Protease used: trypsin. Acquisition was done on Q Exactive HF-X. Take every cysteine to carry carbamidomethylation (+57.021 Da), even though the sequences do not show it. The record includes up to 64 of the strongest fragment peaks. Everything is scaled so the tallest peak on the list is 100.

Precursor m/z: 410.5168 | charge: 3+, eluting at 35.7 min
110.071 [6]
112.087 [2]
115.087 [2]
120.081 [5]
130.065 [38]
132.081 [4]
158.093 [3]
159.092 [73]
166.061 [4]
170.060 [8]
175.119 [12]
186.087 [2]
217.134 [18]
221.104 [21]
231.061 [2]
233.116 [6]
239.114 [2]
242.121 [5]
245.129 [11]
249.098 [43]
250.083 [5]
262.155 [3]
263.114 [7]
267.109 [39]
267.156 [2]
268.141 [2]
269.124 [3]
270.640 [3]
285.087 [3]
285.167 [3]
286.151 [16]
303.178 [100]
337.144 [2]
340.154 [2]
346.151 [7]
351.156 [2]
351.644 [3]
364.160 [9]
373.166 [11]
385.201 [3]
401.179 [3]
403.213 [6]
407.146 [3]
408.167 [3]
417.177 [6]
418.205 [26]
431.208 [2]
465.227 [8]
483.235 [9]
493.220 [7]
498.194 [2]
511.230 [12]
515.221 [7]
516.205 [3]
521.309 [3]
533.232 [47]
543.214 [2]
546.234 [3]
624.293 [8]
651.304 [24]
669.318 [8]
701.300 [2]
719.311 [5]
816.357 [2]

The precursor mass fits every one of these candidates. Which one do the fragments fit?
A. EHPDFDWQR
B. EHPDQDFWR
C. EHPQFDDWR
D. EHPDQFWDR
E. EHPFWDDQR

Answer: E

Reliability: almost certain, 99%
Ions assigned: 303.18: y2; 159.09: W immonium; 533.23: y4; 249.10: b2-H2O; 267.11: b2; 418.21: y3; 217.13: int(PF-CO); 286.15: y2-NH3; 511.23: b4; 175.12: y1; 245.13: int(PF); 364.16: b3; 483.24: a4; 346.15: b3-H2O; 493.22: b4-H2O; 515.22: y4-H2O; 110.07: H immonium; 120.08: F immonium; 719.31: y5; 285.17: y2-H2O; 516.21: y4-NH3; 546.23: int(PFWD); 351.64: y5-NH3++; 158.09: y1-NH3; 401.18: y3-NH3; 239.11: a2; 431.21: int(PFW); 351.16: y5-H2O++; 112.09: R-NH3 immonium; 340.15: b5-H2O++; 701.30: y5-H2O; 231.06: int(DD)